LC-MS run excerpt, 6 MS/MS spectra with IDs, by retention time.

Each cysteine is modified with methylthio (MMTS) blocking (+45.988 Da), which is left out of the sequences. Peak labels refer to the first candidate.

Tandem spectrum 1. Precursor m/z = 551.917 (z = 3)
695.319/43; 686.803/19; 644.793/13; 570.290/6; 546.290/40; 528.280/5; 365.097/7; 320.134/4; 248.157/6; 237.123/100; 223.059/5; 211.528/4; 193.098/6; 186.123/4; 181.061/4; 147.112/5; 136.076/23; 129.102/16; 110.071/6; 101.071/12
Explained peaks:
110.07 Imm-H
129.10 y1-H2O
136.08 Imm-Y
147.11 y1
237.12 a2
248.16 y2
365.10 internal-TCN
528.28 y5-H2O
546.29 y5
570.29 y10 2+
644.79 y11 2+
686.80 y12-NH3 2+
695.32 y12 2+
ID: TYTCNVDHKPSNTK - highly likely
Modified residues: only the fixed ones; Molecular formula: C68H108N20O24S2; Matched intensity: 88%; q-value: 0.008

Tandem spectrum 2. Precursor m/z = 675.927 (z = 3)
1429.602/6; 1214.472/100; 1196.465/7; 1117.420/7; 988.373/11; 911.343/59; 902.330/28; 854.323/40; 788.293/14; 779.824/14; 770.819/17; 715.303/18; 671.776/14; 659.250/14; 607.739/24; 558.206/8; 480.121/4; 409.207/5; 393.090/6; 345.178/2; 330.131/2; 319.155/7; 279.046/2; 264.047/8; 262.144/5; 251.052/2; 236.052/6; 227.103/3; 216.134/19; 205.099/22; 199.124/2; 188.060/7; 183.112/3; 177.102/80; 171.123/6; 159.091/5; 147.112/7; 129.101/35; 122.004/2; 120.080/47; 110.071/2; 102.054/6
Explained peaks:
102.05 Imm-E
120.08 Imm-F
129.10 y1-H2O
147.11 y1
177.10 a2
205.10 b2
216.13 internal-SK
227.10 internal-PE
236.05 internal-NC-CO
251.05 internal-TC
262.14 y2
264.05 internal-NC
279.05 internal-CE
330.13 y5 2+
345.18 internal-ESK
393.09 internal-NCE
409.21 y3
480.12 internal-NCES
558.21 y4
607.74 y10 2+
659.25 y5
671.78 y11 2+
715.30 y12 2+
770.82 y13-H2O 2+
779.82 y13 2+
788.29 y6
854.32 y14 2+
902.33 y15-H2O 2+
911.34 y15 2+
988.37 y8
1117.42 y9
1196.47 y10-H2O
1214.47 y10
1429.60 y12
ID: GFNCESKPEAEETCFDK - almost certain
Modified residues: only the fixed ones; Molecular formula: C83H124N20O31S4; Matched intensity: 95%; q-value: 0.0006

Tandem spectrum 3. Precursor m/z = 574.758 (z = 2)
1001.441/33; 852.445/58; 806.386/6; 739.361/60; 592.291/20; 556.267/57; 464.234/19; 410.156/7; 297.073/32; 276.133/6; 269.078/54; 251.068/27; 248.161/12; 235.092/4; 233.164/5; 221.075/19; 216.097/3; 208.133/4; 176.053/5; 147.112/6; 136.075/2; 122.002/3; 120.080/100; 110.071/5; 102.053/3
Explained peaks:
120.08 Imm-F
147.11 y1
216.10 internal-QS
248.16 y2
269.08 a2
276.13 internal-FQ
297.07 b2
410.16 b3
464.23 y4
592.29 y5
739.36 y6
852.45 y7
1001.44 y8
ID: FCLFQSETK - almost certain
Modified residues: only the fixed ones; Molecular formula: C51H77N11O15S2; Matched intensity: 74%; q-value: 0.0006

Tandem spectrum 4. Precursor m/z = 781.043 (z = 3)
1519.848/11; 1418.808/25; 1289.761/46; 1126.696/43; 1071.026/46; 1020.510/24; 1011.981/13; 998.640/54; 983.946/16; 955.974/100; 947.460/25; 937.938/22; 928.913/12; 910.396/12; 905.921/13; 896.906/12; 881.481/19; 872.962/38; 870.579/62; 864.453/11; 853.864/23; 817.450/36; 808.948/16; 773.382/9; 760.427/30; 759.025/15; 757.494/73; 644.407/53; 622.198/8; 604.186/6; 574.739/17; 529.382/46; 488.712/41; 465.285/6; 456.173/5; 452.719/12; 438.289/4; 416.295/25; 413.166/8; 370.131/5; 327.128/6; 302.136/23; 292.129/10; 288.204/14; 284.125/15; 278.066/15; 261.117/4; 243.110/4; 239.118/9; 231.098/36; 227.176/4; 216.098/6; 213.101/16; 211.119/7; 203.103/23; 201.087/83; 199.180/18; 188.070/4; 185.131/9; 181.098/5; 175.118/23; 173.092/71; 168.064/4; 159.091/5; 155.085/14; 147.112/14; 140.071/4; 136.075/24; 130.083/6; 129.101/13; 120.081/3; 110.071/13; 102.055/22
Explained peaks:
102.06 Imm-E
136.08 Imm-Y
173.09 a2
175.12 y1
199.18 internal-LL-CO
201.09 b2
203.10 internal-ET-CO
216.10 internal-NT
227.18 internal-LL
231.10 internal-ET
243.11 internal-QN
278.07 internal-CQ
284.13 b3-H2O
288.20 y2
292.13 internal-YQ
302.14 b3
413.17 b4-H2O
416.30 y3
529.38 y4
644.41 y5
757.49 y6
760.43 y12 2+
808.95 y13-NH3 2+
817.45 y13 2+
870.58 y7
872.96 y14-NH3 2+
881.48 y14 2+
947.46 y15-NH3 2+
955.97 y15 2+
998.64 y8
1011.98 y16-NH3 2+
1020.51 y16 2+
1071.03 y17 2+
1126.70 y9
1289.76 y10
1418.81 y11
1519.85 y12
ID: AETECQNTEYQQLLDIKIR - almost certain
Modified residues: only the fixed ones; Molecular formula: C98H161N27O35S2; Matched intensity: 76%; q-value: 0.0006

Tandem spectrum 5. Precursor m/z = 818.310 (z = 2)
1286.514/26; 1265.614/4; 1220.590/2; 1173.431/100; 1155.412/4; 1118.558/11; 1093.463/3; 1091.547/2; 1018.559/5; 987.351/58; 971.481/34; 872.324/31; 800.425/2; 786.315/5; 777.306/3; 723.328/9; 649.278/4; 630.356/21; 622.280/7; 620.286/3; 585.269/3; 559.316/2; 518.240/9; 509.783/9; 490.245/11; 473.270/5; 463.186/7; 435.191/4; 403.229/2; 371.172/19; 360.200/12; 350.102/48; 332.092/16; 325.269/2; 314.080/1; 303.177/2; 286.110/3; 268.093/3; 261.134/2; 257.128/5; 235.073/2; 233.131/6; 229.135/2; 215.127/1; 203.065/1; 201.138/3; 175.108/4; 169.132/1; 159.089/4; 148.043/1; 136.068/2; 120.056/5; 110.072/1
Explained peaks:
159.09 Imm-W
203.07 b2
235.07 internal-SM(ox)
303.18 y3
332.09 b3-H2O
350.10 b3
360.20 y4
435.19 a4
463.19 b4
585.27 b5-CH4SO
622.28 y6
723.33 y7
872.32 y8
987.35 y9
1155.41 y10-H2O
1173.43 y10
1286.51 y11
ID: DSM(ox)IWDCTCIGAGR - almost certain
Modified residues: oxidation on M3; Molecular formula: C64H102N18O22S5; Matched intensity: 63%; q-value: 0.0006

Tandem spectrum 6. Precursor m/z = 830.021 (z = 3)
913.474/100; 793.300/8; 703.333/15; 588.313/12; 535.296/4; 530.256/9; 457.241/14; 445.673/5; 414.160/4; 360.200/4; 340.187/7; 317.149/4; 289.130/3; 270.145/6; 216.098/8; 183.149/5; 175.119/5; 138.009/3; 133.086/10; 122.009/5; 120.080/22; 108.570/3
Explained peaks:
120.08 Imm-F
175.12 y1
216.10 b2
317.15 b3
340.19 internal-PIE
414.16 b4-NH3
457.24 y8 2+
530.26 b5
588.31 y5
703.33 y6
793.30 b7
913.47 y8
ID: TNTNVNCPIECFM(ox)PLDVQADR - highly likely
Modified residues: oxidation on M13; Molecular formula: C101H162N28O35S5; Matched intensity: 81%; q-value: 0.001

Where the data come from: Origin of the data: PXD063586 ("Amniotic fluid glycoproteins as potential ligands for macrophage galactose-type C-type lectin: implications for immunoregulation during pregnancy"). Taxon: Homo sapiens. The study tests whether human amniotic fluid glycoproteins bind the macrophage galactose-type C-type lectin (MGL, CLEC10A), a possible immunoregulatory route during pregnancy. Amniotic fluid proteins were isolated by MGL pull-down and by the GalNAc-binding lectins WFL and VVL, and identified by LC-MS/MS. MGL-isolated proteins were also separated by gel into fractions. Recorded for this sample: material: amniotic fluid. Proteolytic enzyme: trypsin. Instrument for these spectra: Orbitrap Exploris 480.